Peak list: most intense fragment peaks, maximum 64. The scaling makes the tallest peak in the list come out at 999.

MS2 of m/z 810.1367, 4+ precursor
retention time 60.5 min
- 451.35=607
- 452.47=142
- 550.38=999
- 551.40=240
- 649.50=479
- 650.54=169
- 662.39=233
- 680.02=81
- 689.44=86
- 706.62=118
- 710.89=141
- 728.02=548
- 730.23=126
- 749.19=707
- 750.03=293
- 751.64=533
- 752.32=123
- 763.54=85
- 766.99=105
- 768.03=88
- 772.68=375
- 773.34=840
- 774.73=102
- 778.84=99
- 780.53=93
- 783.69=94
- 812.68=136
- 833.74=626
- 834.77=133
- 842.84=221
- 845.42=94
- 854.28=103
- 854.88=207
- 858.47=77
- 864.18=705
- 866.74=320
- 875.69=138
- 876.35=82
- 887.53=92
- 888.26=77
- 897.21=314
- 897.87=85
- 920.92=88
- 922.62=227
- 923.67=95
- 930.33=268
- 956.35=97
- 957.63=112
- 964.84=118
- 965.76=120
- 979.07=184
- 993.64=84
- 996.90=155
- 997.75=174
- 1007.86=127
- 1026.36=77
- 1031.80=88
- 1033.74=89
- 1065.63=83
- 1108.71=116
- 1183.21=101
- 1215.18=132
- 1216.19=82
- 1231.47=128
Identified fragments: 451.35 y1; 550.38 y2; 649.50 y3; 922.62 y5; 993.64 y6; 1108.71 y7; 680.02 y9(2+); 662.39 b4; 1231.47 b8; 897.21 b12(2+); 996.90 b14(2+); 1065.63 b15(2+); 749.19 b16(3+); 772.68 b17(3+); 864.18 b19(3+); 1215.18 b18(2+) or y17(2+); 452.47 y1+i; 551.40 y2+i; 650.54 y3+i; 923.67 y5+i
Putative peptide: (+304.21)-GANDFM(+15.99)C(+57.02)DEM(+15.99)ERSLHDALC(+57.02)VVK(+304.21), near certain, 99%
Mods: an iTRAQ 8-plex tag on the N-terminus, oxidation on M6, carbamidomethylation on C7, oxidation on M10, carbamidomethylation on C19 and an iTRAQ 8-plex tag on K22
Monoisotopic mass: 3236.5184 Da
Precursor error: -0.2 ppm
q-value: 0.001
Source protein: T-complex protein 1 subunit alpha (Tcp1, P28480)
Location: 379-400

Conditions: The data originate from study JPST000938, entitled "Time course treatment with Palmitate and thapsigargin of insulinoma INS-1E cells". The sample under study is from Rattus rattus. Sample details: material: INS-1E insulinoma cells; strain: INS-1E. The proteins underwent trypsin digestion. The instrument was LTQ Orbitrap Velos, and the fragmentation method was CID. Low-resolution MS/MS; allow 0.5 m/z on fragment masses.